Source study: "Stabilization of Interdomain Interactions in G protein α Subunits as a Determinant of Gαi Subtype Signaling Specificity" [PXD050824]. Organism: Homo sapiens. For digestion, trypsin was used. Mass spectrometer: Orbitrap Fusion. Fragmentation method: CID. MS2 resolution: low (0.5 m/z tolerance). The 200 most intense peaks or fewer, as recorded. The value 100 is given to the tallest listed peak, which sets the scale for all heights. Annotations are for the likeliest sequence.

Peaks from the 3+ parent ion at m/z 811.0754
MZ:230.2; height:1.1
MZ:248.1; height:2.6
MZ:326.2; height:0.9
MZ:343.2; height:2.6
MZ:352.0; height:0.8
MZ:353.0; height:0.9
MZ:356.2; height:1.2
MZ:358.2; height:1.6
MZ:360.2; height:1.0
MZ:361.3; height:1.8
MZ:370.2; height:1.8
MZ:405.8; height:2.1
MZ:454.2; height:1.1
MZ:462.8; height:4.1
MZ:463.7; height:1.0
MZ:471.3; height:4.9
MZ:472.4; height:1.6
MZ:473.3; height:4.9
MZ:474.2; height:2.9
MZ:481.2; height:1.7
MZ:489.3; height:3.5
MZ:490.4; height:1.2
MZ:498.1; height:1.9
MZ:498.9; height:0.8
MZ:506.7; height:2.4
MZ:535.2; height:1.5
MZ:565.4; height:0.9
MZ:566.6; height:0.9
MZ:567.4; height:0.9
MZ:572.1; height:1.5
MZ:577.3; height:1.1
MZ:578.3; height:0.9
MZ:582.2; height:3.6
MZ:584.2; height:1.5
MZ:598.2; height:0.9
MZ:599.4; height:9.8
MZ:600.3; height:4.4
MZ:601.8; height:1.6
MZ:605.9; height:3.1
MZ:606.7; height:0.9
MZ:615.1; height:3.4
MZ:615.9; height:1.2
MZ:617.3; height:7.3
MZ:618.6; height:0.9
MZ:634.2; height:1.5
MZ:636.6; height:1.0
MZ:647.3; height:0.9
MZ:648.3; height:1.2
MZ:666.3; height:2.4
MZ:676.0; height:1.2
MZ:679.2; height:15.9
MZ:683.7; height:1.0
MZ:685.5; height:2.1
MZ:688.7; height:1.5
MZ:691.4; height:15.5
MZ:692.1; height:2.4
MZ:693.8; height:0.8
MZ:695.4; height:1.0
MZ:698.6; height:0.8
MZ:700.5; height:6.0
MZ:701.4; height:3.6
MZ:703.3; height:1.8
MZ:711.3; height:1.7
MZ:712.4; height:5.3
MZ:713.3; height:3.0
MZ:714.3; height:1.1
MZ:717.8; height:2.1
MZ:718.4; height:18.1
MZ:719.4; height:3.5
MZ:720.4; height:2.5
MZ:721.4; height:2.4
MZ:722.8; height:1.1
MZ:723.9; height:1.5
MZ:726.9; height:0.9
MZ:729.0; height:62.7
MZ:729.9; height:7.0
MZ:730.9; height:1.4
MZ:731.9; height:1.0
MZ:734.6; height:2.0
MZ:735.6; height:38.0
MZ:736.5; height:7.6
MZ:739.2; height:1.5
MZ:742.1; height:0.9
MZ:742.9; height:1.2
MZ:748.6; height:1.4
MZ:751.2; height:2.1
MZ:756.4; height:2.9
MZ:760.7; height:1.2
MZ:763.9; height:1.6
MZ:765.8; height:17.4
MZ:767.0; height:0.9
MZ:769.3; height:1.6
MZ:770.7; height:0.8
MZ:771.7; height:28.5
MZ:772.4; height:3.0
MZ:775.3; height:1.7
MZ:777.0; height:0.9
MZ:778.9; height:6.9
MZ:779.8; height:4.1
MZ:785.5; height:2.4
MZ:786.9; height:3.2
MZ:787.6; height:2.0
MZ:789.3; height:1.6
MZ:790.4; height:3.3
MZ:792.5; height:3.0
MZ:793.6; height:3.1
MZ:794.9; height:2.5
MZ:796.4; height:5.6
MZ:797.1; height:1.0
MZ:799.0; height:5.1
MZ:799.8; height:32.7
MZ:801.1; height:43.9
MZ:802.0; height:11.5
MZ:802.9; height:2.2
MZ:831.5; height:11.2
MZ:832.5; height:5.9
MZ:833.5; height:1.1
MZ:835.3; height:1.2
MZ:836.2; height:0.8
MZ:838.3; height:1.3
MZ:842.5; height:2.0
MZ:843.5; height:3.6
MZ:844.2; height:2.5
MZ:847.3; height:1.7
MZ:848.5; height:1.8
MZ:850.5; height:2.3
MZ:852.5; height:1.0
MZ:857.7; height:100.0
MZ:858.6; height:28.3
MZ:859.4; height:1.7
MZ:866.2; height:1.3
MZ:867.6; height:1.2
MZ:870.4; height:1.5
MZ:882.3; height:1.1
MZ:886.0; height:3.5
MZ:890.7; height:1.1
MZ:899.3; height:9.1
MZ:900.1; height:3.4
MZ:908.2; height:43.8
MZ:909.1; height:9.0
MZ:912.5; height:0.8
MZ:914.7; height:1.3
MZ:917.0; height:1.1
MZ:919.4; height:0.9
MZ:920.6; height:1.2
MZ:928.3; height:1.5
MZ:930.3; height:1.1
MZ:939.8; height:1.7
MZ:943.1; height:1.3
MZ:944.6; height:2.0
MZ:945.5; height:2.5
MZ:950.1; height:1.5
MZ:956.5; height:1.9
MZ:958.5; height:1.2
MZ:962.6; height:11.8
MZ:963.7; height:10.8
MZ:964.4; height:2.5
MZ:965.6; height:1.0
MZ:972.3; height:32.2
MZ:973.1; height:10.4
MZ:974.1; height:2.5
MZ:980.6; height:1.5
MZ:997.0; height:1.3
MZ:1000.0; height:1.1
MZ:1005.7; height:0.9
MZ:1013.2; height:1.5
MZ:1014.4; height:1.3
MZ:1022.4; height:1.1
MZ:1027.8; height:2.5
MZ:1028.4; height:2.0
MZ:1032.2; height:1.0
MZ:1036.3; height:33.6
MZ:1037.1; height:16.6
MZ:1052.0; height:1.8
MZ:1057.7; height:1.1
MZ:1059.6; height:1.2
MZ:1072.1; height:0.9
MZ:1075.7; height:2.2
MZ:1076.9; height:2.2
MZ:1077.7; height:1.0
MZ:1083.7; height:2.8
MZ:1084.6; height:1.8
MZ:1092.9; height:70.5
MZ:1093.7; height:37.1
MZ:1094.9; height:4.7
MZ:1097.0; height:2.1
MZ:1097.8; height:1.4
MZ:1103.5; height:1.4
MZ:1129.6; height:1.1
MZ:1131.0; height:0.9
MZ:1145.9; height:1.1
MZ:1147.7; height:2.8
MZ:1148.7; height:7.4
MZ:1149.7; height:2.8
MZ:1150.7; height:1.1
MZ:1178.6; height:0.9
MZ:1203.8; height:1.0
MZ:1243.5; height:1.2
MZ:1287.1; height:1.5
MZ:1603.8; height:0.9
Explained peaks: 248.1 y2 +QT | 489.3 y4 +QL | 617.3 y5 +Q | 718.4 y6 +T | 831.5 y7 +L | 962.6 y8 +M | 1075.7 y9 +L | 679.2 b10^2 | 735.6 b11^2 +L | 801.1 b12^2 +M | 857.7 b13^2 +L | 908.2 b14^2 +T | 972.3 b15^2 +Q | 1036.3 b16^2 +Q | 1092.9 b17^2 +L | 343.2 y3-18 | 471.3 y4-18 | 599.4 y5-18 | 700.5 y6-18 | 944.6 y8-18 | 945.5 y8-17 | 899.3 b14-18^2 | 472.4 y4-18+i | 490.4 y4+i | 600.3 y5-18+i | 719.4 y6+i | 832.5 y7+i
Sequence: [+229.1629]-VMNHVNSGC[+57.0215]QLMLTQQLQT, secure
Calculated mass: 2430.2021 Da | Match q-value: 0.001 | Source protein: Transcription factor Jun (JUN, P05412) | Neutral mass: 2430.204 Da | Cleavage: one end was not made by the enzyme | Order not fixed by the main ion series: V1-Q10, Q18-T19